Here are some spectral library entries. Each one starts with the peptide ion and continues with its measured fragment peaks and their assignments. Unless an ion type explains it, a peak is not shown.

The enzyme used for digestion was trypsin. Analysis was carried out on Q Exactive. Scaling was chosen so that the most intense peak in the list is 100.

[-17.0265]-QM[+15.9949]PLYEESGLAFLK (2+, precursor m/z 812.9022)
<peaks>
120.081|32.9 "imm. F"
129.103|10.9 "y1-H2O"
136.076|28.8 "imm. Y"
147.113|17.1 "y1"
183.150|100.0 "internal PL-CO"
211.144|28.8 "internal PL"
259.075|29.8 "b2"
328.132|9.1 "a3"
356.125|18.4 "b3"
407.264|10.0 "y3"
441.215|14.7 "a4"
469.210|21.7 "b4"
478.305|10.8 "y4"
864.480|13.7 "y8"
993.511|21.0 "y9"
1156.578|16.6 "y10"
</peaks>
ID confidence: 99%

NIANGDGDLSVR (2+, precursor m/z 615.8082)
<peaks>
175.119|19.9 "y1"
200.140|100.0 "a2"
228.134|24.9 "b2"
474.303|23.3 "y4"
646.350|29.7 "y6"
818.399|13.2 "y8"
932.437|38.2 "y9"
1003.489|49.2 "y10"
</peaks>
ID confidence: 99%

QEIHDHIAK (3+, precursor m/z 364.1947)
<peaks>
101.072|3.4 "a1"
101.108|3.2 "imm. K"
102.055|8.0 "imm. E"
110.072|100.0 "imm. H"
129.103|80.6 "y1-H2O"
130.087|40.8 "y1-NH3"
147.113|42.1 "y1"
157.134|6.4 "internal IA-CO"
185.129|5.8 "internal IA"
200.140|3.8 "y2-H2O"
218.150|25.8 "y2"
223.156|15.1 "internal IH-CO"
225.099|6.9 "internal HD-CO"
230.114|2.5 "a2"
240.098|11.6 "b2-H2O"
241.082|2.8 "b2-NH3"
251.151|12.7 "internal IH"
253.094|37.4 "internal HD"
331.234|7.6 "y3"
353.181|5.1 "b3-H2O"
366.177|12.1 "internal IHD"
371.670|13.1 "b6-H2O++"
390.154|11.7 "internal HDH"
468.292|3.7 "y4"
491.230|4.0 "b4-NH3"
503.237|7.2 "internal IHDH"
605.270|14.5 "b5-H2O"
720.381|16.6 "y6"
743.312|9.9 "b6-NH3"
</peaks>
ID confidence: 99%